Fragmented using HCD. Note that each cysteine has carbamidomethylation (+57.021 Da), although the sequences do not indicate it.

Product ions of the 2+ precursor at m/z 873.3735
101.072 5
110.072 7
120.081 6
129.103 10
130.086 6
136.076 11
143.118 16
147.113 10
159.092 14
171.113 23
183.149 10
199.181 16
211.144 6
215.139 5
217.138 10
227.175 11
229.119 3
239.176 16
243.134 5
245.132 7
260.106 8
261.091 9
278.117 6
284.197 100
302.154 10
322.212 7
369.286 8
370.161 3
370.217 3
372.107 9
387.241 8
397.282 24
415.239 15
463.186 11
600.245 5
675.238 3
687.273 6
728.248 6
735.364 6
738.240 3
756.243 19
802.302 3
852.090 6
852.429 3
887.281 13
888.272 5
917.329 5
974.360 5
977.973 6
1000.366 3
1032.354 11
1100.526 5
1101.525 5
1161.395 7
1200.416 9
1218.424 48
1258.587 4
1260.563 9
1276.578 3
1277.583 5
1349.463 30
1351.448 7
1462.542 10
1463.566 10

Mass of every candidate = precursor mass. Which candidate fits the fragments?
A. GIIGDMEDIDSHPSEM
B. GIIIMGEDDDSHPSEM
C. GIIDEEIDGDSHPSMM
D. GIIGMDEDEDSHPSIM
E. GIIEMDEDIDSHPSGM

The answer is B, GIIIMGEDDDSHPSEM. Series b and y, matched ions: 7 for A, 14 for B, 3 for C, 3 for D and 3 for E.

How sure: near certain
Interpreted peaks: 110.072 [imm H] | 143.118 [a2] | 171.113 [b2] | 199.181 [internal-II-28] | 217.138 [internal-IM-28] | 227.175 [internal-II] | 245.132 [internal-IM] | 261.091 [y2-18] | 284.197 [b3] | 302.154 [internal-IMG] | 369.286 [a4] | 397.282 [b4] | 415.239 [internal-IIMG] | 463.186 [y4] | 600.245 [y5] | 675.238 [y12^2+] | 687.273 [y6] | 802.302 [y7] | 917.329 [y8] | 1032.354 [y9] | 1161.395 [y10] | 1200.416 [y11-18] | 1218.424 [y11] | 1349.463 [y12] | 1462.542 [y13]